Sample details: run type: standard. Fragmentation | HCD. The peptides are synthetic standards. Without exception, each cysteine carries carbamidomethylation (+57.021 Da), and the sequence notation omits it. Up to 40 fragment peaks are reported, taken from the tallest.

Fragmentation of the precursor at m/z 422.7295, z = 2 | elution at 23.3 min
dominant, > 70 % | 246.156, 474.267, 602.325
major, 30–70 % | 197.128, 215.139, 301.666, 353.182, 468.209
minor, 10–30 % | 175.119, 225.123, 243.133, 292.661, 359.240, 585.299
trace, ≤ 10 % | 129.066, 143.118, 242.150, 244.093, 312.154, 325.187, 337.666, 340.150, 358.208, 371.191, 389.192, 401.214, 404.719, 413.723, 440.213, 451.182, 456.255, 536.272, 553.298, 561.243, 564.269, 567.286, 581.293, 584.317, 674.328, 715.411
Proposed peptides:
  ELQDIAR - high, 99%
Formula: C35H61N11O13
Calculated mass: 843.4450 Da
Mass error: -0.7 ppm
Bond coverage: 6 of 6
Precursor neutral mass: 843.444 Da
Labelled peaks:
- 474.27: y4
- 246.16: y2
- 602.33: y5
- 468.21: b4-H2O
- 353.18: b3-H2O
- 215.14: a2
- 301.67: y5^2+
- 359.24: y3
- 225.12: b2-H2O
- 585.30: y5-NH3
- 292.66: y5-H2O^2+
- 175.12: y1
- 243.13: b2
- 244.09: internal QD
- 242.15: internal LQ
- 358.21: y6^2+
- 581.29: b5-H2O
- 413.72: parent-H2O^2+
- 371.19: b3
- 584.32: y5-H2O
- 456.26: y4-H2O
- 715.41: y6